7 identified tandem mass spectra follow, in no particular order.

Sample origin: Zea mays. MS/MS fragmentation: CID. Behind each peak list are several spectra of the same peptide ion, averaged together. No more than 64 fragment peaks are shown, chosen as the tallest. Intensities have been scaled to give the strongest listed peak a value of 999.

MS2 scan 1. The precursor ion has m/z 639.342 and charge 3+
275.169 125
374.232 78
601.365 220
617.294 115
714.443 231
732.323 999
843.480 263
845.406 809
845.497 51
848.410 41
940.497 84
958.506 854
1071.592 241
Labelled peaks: {"y2": 275.17, "y3": 374.23, "y5": 601.37, "b5": 617.29, "y6": 714.44, "b6": 732.32, "y7": 843.48, "b7": 845.41, "b8-18": 940.50, "b8": 958.51, "y9": 1071.59}
Best hit: RPSFEDIIDELNIVQK
Chance of being right: 99%
Modifications: none; Molecular formula: C85H138N22O28; Calculated mass: 1915.0051 Da; Explained intensity: 98%; Residues the ladder does not order: R1-E5, N12-I13, Q15-K16

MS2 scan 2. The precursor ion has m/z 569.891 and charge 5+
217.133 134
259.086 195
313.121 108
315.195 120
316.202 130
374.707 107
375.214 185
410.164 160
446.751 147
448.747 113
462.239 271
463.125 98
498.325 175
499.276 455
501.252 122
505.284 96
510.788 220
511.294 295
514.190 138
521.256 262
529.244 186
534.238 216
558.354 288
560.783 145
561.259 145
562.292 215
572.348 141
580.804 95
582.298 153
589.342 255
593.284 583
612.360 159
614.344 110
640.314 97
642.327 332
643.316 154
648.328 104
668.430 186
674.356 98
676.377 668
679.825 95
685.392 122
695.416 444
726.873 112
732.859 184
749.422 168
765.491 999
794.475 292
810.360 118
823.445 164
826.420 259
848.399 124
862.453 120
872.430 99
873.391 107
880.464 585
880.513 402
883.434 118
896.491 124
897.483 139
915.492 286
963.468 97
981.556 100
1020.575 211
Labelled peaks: {"internal-FFD": 410.16, "b7(2+)": 462.24, "y9(2+)": 510.79, "y14(3+)": 521.26, "y5": 558.35, "b9(2+)": 593.28, "y6": 695.42, "y13(2+)": 732.86, "y7": 794.48, "y9": 1020.58}
Best hit: RKPQEHFFDVPAEEDPEVHLGQLK
Chance of being right: 90%
Modifications: none; Molecular formula: C128H193N35O39; Calculated mass: 2844.4195 Da; Explained intensity: 22%; Residues the ladder does not order: R1-F7, F8-D9, A12-D15, P16-E17, L20-K24

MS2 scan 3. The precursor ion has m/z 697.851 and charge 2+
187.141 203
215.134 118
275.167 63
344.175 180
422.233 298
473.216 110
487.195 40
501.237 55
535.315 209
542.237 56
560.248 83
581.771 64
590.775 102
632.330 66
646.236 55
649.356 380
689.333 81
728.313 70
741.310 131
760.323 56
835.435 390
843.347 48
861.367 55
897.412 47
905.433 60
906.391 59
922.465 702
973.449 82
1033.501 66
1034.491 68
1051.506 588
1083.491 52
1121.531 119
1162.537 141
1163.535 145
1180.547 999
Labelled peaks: {"a2": 187.14, "b2": 215.13, "y2": 275.17, "b3": 344.18, "y3": 422.23, "b4": 473.22, "internal-SWNL": 501.24, "y4": 535.32, "b5-18": 542.24, "b5": 560.25, "y9-18(2+)": 581.77, "y9(2+)": 590.78, "y5-17": 632.33, "y5": 649.36, "prec-17(2+)": 689.33, "b6-18": 728.31, "y6": 835.44, "b7-17": 843.35, "y7-17": 905.43, "y7": 922.47, "b8": 973.45, "y8-18": 1033.50, "y8-18 isotope": 1034.49, "y8": 1051.51, "y9-18": 1162.54, "y9-18 isotope": 1163.54, "y9": 1180.55}
Best hit: TIEESWNLFQK
Chance of being right: 99%
Modifications: none; Molecular formula: C64H95N15O20; Calculated mass: 1393.6878 Da; Explained intensity: 90%; Residues the ladder does not order: T1-I2, Q10-K11

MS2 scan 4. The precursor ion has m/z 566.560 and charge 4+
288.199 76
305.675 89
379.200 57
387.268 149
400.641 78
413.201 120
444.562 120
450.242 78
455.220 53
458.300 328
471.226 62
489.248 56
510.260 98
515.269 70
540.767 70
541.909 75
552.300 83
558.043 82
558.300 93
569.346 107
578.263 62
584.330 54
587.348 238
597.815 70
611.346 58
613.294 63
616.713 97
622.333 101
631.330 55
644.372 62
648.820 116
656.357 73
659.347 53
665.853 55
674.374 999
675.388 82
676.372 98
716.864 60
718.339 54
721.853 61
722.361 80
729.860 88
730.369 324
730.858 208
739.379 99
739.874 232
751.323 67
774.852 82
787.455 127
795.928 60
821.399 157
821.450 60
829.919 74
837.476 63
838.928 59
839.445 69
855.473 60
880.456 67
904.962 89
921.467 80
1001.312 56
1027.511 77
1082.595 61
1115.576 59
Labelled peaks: {"b3": 379.20, "y3": 387.27, "b4": 450.24, "y4": 458.30, "b9(2+)": 510.26, "b10-17(2+)": 558.30, "y5-18": 569.35, "y5": 587.35, "b6": 622.33, "y6-18": 656.36, "b12-17(2+)": 665.85, "y6": 674.37, "y6 isotope": 675.39, "b13-18(2+)": 729.86, "b13-17(2+)": 730.37, "b13-17(2+) isotope": 730.86, "y13-17(2+)": 739.38, "y7": 787.46, "y14(2+)": 821.45, "b15-18(2+)": 829.92, "b15(2+)": 838.93, "b10-17": 1115.58}
Best hit: QHIATAFLHLQSEISEALVR
Chance of being right: 90%
Modifications: none; Molecular formula: C101H163N29O30; Calculated mass: 2262.2121 Da; Explained intensity: 52%; Residues the ladder does not order: Q1-I3, T5-A6, F7-H9, L10-E13, L18-R20

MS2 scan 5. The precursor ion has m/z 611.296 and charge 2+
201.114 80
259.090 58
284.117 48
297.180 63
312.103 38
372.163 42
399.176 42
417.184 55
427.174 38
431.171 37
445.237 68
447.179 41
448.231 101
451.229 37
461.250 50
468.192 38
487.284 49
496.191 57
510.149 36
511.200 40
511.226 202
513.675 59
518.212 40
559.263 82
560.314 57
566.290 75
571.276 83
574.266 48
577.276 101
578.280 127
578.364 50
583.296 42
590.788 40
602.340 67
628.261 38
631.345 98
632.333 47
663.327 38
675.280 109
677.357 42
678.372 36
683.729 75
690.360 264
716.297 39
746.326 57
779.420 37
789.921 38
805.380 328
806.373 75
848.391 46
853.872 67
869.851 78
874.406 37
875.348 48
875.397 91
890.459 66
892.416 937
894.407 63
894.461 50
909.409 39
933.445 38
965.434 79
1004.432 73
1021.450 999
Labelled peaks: {"b2": 201.11, "internal-EE": 259.09, "b4-18": 399.18, "b4": 417.18, "internal-EEAT": 431.17, "y4": 448.23, "y9(2+)": 511.23, "y5-18": 559.26, "y5": 577.28, "y6": 690.36, "y7": 805.38, "y7 isotope": 806.37, "y8-18": 874.41, "y8-17": 875.40, "y8": 892.42, "y9-17": 1004.43, "y9": 1021.45}
Best hit: SLESDLEEATK
Chance of being right: 99%
Modifications: none; Molecular formula: C50H84N12O23; Calculated mass: 1220.5772 Da; Explained intensity: 58%; Residues the ladder does not order: S1-L2, E8-K11

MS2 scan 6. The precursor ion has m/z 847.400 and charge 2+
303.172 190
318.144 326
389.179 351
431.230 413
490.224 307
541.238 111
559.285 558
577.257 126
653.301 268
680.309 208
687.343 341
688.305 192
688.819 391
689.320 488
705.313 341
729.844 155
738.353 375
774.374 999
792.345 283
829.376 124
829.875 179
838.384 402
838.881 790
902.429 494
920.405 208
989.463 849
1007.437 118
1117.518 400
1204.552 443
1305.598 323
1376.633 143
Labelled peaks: {"y2": 303.17, "b3": 318.14, "b4": 389.18, "y3": 431.23, "b5": 490.22, "y4": 559.29, "b6": 577.26, "y11(2+)": 653.30, "y12-17(2+)": 680.31, "y5": 687.34, "y12(2+)": 688.82, "y12(2+) isotope": 689.32, "b7": 705.31, "y13-17(2+)": 729.84, "y13(2+)": 738.35, "y6": 774.37, "b8": 792.35, "prec-18(2+)": 838.38, "prec-17(2+)": 838.88, "y7": 902.43, "b9": 920.41, "y8": 989.46, "b10": 1007.44, "y9": 1117.52, "y10": 1204.55, "y11": 1305.60, "y12": 1376.63}
Best hit: SMVATSQSQSQQQQR
Chance of being right: 99%
Modifications: none; Molecular formula: C65H112N24O27S; Calculated mass: 1692.7849 Da; Explained intensity: 94%; Residues the ladder does not order: S1-M2, Q14-R15

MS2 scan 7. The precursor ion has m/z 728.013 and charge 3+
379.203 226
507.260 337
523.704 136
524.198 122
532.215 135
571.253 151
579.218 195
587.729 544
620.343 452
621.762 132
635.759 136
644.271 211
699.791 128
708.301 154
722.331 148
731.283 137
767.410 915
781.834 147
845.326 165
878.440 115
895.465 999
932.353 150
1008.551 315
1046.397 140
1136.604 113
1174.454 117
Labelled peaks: {"y3": 379.20, "y4": 507.26, "b9(2+)": 523.70, "b9(2+) isotope": 524.20, "b5": 571.25, "b10-17(2+)": 579.22, "b10(2+)": 587.73, "y5": 620.34, "b11-17(2+)": 635.76, "b11(2+)": 644.27, "b12-17(2+)": 699.79, "b12(2+)": 708.30, "prec-17(3+)": 722.33, "b6": 731.28, "y6": 767.41, "b13(2+)": 781.83, "b7": 845.33, "y7-17": 878.44, "y7": 895.47, "b8": 932.35, "y8": 1008.55, "b9": 1046.40, "y9": 1136.60, "b10": 1174.45}
Best hit: TNHAFC[Carbamidomethyl]NSNQLQFLQGFR
Chance of being right: 99%
Modifications: carbamidomethylation on C6; Molecular formula: C95H140N30O28S; Calculated mass: 2181.0174 Da; Explained intensity: 96%; Residues the ladder does not order: T1-F5, G16-R18